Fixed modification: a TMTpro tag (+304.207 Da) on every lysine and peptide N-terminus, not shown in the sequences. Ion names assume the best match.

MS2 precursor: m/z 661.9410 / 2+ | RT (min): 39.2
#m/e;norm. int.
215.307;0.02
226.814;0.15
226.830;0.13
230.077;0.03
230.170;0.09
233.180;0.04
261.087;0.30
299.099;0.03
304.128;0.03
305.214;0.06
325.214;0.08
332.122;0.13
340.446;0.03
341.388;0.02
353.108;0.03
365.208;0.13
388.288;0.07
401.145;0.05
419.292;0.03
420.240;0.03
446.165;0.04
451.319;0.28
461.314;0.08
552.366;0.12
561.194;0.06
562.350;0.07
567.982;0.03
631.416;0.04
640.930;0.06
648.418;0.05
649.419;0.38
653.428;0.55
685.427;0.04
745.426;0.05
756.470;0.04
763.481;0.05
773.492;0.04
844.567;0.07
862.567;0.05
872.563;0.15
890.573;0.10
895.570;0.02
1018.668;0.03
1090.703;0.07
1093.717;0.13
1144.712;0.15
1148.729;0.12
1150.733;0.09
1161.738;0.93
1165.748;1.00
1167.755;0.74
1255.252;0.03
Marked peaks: 451.32 y1 +K | 862.57 y6 | 461.31 b1 +R | 631.42 b3 +VA | 773.49 b5 +AA | 872.56 b6 +V | 685.43 b4-NH3 | 756.47 b5-NH3 | 844.57 a6 | 653.43 precursor-NH3^2+ | 305.21 cleaved tag
Top candidate: RVAAAVK
Match confidence: good
Other contenders: -
Modified residues: only the fixed ones
Theoretical neutral mass: 1321.8691 Da
Precursor error: -1.2 ppm
Matched intensity: 20%
Cleavages seen: 4 of 6

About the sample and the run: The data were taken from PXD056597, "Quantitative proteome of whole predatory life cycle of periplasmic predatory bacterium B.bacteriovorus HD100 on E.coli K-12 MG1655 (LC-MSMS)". The sample under study is from Bdellovibrio bacteriovorus HD100. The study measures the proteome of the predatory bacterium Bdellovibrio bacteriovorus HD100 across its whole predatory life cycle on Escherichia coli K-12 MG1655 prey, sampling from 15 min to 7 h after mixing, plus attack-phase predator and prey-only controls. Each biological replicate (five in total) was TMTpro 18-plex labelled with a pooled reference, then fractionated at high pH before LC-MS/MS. Conditions of this sample: strain: HD100 and K-12 MG1655; material: cell pellet; genotype: wild type; medium: Ca/HEPES buffer. Digestion: trypsin. Tandem mass spectra were obtained on Orbitrap Fusion Lumos.